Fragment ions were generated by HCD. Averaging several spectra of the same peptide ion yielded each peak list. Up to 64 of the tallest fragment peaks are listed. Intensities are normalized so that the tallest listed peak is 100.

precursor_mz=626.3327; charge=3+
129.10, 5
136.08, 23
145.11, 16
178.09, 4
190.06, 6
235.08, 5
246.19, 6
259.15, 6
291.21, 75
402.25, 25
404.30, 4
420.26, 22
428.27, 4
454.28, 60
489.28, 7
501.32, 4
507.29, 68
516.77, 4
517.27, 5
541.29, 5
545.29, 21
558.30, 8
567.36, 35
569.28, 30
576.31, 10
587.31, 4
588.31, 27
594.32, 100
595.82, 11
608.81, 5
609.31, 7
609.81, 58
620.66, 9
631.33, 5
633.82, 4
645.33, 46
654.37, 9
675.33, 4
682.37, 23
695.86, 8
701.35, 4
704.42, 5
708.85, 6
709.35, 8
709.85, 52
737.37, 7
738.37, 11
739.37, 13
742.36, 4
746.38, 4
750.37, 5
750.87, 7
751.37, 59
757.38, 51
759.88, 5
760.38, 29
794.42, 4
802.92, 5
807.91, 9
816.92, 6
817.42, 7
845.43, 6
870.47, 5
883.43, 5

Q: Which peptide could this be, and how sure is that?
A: (+144.10)-YFNIYVDNHLYK(+144.10)
How sure: confident, 99%

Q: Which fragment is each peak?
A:
291.21 y1
454.28 y2
567.36 y3
704.42 y4
569.28 b3
682.37 b4
845.43 b5
541.29 a3
654.37 a4
620.66 p-NH3+++
136.08 imm(Y)
145.11 tag ion

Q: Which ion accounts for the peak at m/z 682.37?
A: The m/z 682.37 peak is b4, meaning the first 4 residues (YFNI), charge 1+.

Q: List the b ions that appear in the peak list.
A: b3, b4 and b5.